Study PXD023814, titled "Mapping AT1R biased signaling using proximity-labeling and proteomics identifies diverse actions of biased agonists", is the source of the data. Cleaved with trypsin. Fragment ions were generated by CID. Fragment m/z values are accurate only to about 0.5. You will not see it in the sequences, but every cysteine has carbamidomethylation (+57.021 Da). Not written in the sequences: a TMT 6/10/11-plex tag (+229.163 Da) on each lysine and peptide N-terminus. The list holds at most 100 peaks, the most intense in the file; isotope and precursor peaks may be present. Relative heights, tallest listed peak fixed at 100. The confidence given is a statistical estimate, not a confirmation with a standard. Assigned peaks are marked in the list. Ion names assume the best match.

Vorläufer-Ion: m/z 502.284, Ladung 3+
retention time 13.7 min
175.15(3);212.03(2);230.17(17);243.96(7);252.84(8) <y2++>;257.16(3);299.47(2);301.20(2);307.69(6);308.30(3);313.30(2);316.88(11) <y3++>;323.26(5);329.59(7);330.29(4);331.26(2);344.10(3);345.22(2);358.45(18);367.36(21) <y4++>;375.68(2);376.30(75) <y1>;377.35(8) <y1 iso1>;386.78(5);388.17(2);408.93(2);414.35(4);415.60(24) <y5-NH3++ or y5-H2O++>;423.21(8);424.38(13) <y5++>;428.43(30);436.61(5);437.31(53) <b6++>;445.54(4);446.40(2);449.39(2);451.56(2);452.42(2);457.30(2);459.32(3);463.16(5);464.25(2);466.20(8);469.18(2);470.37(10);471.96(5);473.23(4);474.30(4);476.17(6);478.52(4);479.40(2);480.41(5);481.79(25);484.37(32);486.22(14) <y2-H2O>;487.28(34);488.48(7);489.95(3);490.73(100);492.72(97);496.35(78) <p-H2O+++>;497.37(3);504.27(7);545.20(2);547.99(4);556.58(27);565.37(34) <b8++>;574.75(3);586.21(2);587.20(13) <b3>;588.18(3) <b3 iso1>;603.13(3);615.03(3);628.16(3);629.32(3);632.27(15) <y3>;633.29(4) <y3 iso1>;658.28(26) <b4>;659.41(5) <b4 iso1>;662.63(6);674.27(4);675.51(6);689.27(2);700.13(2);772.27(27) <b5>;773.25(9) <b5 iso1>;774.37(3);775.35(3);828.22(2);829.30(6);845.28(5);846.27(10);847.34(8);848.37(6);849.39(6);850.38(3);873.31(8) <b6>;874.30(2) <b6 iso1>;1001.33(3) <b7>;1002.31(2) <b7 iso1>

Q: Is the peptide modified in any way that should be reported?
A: Modifications to report: none.

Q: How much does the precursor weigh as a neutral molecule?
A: 1503.830 Da = 3 × (m/z − 1.00728).

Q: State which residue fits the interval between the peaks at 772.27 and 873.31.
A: The gap is 101.04, which matches threonine (T), residue mass 101.05.

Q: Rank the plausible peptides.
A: DELANTQQK [99%]

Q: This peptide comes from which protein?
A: Kinesin light chain 1 (KLC1, Q07866), residues 122 to 130.

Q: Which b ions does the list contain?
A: b3, b4, b5, b6, b7 and b8.